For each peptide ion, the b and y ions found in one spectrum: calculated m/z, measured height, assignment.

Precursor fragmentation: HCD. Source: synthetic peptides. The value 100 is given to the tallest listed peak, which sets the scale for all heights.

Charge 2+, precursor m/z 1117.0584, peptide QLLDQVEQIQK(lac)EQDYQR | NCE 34
175.1190 41 y1
242.1499 45 b2
303.1775 16 y2
355.2340 26 b3
466.2408 66 y3
470.2609 37 b4
581.2678 13 y4
598.3195 17 b5
697.3879 7 b6
709.3264 36 y5
826.4305 14 b7
838.3690 52 y6
1038.4851 62 y7
1166.5437 93 y8
1279.6277 64 y9
1407.6863 49 y10
1536.7289 100 y11
1635.7972 39 y12
1763.8558 13 y13
1878.8828 15 y14

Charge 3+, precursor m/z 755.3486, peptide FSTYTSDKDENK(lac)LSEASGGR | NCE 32
175.1190 7 y1
188.6006 1 y4^2+
232.1404 2 y2
235.1077 13 b2
289.1619 13 y3
332.1565 1 y7^2+
336.1554 2 b3
376.1939 19 y4
388.6985 1 y8^2+
447.2310 25 y5
488.7565 1 y9^2+
545.7780 1 y10^2+
576.2736 21 y6
600.2664 2 b5
644.7700 1 b11^2+
663.3057 100 y7
731.8602 2 y13^2+
744.8281 8 b12^2+
776.3897 41 y8
789.3737 3 y14^2+
801.3701 1 b13^2+
832.8897 10 y15^2+
883.4136 24 y16^2+
930.4203 1 b8
964.9453 13 y17^2+
976.5058 6 y9
1015.4691 14 y18^2+
1045.4473 1 b9
1045.4635 1 b19^2+
1058.9851 12 y19^2+
1090.5487 4 y10
1174.4899 3 b10
1219.5913 3 y11
1288.5328 9 b11
1334.6183 5 y12
1462.7133 1 y13
1488.6489 1 b12
1664.7722 1 y15
1765.8198 1 y16

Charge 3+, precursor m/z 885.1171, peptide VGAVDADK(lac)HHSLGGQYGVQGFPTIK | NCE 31
147.1128 33 y1
157.0972 62 b2
228.1343 100 b3
260.1969 10 y2
327.2027 7 b4
361.2445 3 y3
395.7265 1 y7^2+
442.2296 10 b5
445.2607 4 y8^2+
458.2973 53 y4
483.2380 2 b9^2+
551.7675 2 b10^2+
595.2834 10 b11^2+
605.3657 9 y5
619.3324 1 y11^2+
628.2937 3 b7
651.8255 8 b12^2+
662.3872 26 y6
708.8469 4 b14^2+
772.8762 9 b15^2+
790.4457 18 y7
828.4098 3 b8
844.9414 7 y16^2+
854.4079 1 b16^2+
882.9186 9 b17^2+
889.5142 7 y8
913.4708 3 y17^2+
932.4528 10 b18^2+
946.5356 24 y9
965.4687 4 b9
996.4821 6 b19^2+
1013.5289 5 y18^2+
1024.9929 4 b20^2+
1071.0424 8 y19^2+
1102.5276 4 b10
1106.5609 9 y20^2+
1109.5990 13 y10
1147.0535 3 b22^2+
1164.0743 26 y21^2+
1189.5596 5 b11
1197.5773 1 b23^2+
1213.6086 6 y22^2+
1237.6576 1 y11
1249.1272 1 y23^2+
1277.6378 4 y24^2+
1294.6790 4 y12
1302.6437 1 b12
1351.7004 10 y13
1359.6652 1 b13
1464.7845 3 y14
1544.7452 2 b15
1551.8165 5 y15
1688.8755 3 y16
1825.9344 1 y17
1863.8984 1 b18
1991.9570 1 b19

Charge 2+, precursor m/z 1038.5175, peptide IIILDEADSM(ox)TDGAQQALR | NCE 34
175.1190 31 y1
227.1754 100 b2
288.2030 10 y2
340.2595 37 b3
359.2401 13 y3
487.2987 12 y4
615.3573 13 y5
686.3944 4 y6
697.4131 4 b6
743.4158 55 y7
858.4428 18 y8
883.4771 3 b8
959.4905 23 y9
1106.5259 6 y10
1193.5579 15 y11
1308.5848 16 y12
1379.6219 11 y13
1508.6646 9 y14
1623.6915 12 y15
1736.7755 4 y16

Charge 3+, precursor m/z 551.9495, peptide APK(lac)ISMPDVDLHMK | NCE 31
147.1128 95 y1
169.0972 50 b2
278.1533 32 y2
285.1683 33 b5^2+
369.2133 74 b3
371.6995 12 y6^2+
399.2149 33 b7^2+
415.2122 51 y3
477.7393 65 y8^2+
482.2973 13 b4
528.2963 63 y4
569.3293 47 b5
620.3181 23 b11^2+
643.3176 58 y11^2+
643.3232 58 y5
700.3698 100 b6
742.3916 37 y6
754.3678 17 b13^2+
857.4186 63 y7
912.4495 26 b8
954.4713 48 y8

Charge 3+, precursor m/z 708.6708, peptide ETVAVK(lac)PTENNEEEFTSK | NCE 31
147.1128 100 y1
231.0975 12 b2
234.1448 7 y2
330.1660 11 b3
335.1925 8 y3
401.2031 12 b4
435.1980 1 y7^2+
482.2609 13 y4
500.2715 9 b5
571.2904 22 b10^2+
611.3035 10 y5
613.7622 6 y10^2+
664.2861 2 y11^2+
712.8124 8 y12^2+
740.3461 6 y6
812.8705 3 y13^2+
869.3887 8 y7
895.4100 2 b15^2+
983.4316 3 y8
997.9813 2 y17^2+
1141.5735 4 b10
1226.5172 1 y10
1327.5648 2 y11
1424.6176 1 y12

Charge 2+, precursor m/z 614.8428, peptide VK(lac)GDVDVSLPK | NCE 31
147.1128 56 y1
244.1656 100 y2
286.1579 2 b5^2+
300.1918 85 b2
357.2133 4 b3
357.2496 8 y3
444.2816 44 y4
472.2402 18 b4
541.7900 2 b10^2+
543.3501 15 y5
565.3086 53 y10^2+
658.3770 23 y6
686.3356 12 b6
785.4039 14 b7
872.4724 22 y8
929.4938 100 y9
1082.5729 1 b10
1129.6100 19 y10

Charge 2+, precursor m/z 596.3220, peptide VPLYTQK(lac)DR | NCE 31
175.1190 24 y1
197.1284 48 b2
290.1459 7 y2
309.6639 1 y4^2+
310.2125 13 b3
360.1878 4 y5^2+
441.7194 6 y6^2+
473.2758 2 b4
490.2620 12 y3
498.2614 2 y7^2+
509.2662 1 b8^2+
546.7878 81 y8^2+
574.3235 1 b5
618.3206 13 y4
702.3821 2 b6
719.3682 60 y5
882.4316 100 y6
902.4982 1 b7
995.5156 51 y7
1017.5251 2 b8
1092.5684 18 y8

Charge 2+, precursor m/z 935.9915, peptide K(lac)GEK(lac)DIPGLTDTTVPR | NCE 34
175.1190 4 y1
258.1448 9 b2
272.1717 11 y2
371.2401 2 y3
387.1874 22 b3
472.2878 2 y4
528.7878 1 y10^2+
573.3355 13 y5
587.3035 10 b4
688.3624 3 y6
702.3304 18 b5
789.4101 5 y7
815.4146 4 b6
902.4942 1 y8
912.4673 1 b7
959.5156 6 y9
969.4888 1 b8
1056.5684 100 y10
1169.6525 10 y11
1284.6794 10 y12
1399.6951 1 b12
1484.7955 4 y13
1613.8381 1 y14
1670.8595 2 y15